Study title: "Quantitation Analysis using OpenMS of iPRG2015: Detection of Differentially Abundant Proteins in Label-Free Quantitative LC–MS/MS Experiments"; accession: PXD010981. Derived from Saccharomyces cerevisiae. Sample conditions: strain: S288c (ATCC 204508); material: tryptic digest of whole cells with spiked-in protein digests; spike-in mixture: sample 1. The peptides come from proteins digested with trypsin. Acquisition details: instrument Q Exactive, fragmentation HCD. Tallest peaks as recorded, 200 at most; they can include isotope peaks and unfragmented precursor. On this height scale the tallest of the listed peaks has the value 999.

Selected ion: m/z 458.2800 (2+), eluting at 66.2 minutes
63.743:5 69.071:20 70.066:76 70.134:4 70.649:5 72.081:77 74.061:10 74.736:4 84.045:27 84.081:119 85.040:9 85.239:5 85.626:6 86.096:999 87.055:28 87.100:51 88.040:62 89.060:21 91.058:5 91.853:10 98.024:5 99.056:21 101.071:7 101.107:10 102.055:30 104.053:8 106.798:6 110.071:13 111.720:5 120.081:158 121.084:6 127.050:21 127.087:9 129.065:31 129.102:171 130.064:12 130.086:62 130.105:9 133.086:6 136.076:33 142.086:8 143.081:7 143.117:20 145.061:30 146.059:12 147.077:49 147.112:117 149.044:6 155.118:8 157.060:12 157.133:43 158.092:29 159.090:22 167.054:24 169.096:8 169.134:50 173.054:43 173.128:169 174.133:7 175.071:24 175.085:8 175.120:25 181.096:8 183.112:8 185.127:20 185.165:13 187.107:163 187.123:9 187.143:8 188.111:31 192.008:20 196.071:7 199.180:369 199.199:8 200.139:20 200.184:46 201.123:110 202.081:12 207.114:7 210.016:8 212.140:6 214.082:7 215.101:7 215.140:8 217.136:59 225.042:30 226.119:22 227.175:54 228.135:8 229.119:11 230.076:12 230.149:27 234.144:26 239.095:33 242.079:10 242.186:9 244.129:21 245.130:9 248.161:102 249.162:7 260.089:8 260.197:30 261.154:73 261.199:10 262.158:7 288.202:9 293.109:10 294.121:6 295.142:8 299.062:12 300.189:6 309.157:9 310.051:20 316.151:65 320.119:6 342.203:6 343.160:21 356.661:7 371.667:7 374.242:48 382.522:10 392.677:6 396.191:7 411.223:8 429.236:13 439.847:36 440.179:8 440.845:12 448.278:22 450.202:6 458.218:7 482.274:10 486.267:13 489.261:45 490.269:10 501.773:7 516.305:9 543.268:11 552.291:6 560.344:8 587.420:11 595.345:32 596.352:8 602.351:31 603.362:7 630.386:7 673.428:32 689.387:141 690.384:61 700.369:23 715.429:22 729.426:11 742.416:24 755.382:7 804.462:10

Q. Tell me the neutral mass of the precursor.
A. With 1.00728 as the proton mass, (m/z − 1.00728) × 2 = 914.545 Da.

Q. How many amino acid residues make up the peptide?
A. The peptide is 8 residues long.

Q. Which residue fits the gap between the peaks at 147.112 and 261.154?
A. A difference of 114.042 is observed; it matches asparagine (N), residue mass 114.043.

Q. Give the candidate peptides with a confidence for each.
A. LISLDLNK
Assignment confidence: 90%

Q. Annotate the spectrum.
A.
84.08,imm(K-NH3)
86.10,imm(L/I)
87.06,imm(N)
87.10,imm(L/I) isotope
88.04,imm(D)
101.11,imm(K)
129.10,y1-H2O+
130.09,y1-NH3+
130.11,y1-H2O+ isotope
147.11,y1+
173.13,int IS-CO
174.13,int IS-CO isotope
183.11,int IS-H2O
199.18,a2+
200.14,int LN-CO
200.18,a2+ isotope
201.12,int IS
227.18,b2+
228.14,int LN
229.12,int LD
244.13,y2-NH3+
261.15,y2+
262.16,y2+ isotope
316.15,int SLD
342.20,int LDL
343.16,int DLN
374.24,y3+
429.24,int ISLD
489.26,y4+
490.27,y4+ isotope
602.35,y5+
689.39,y6+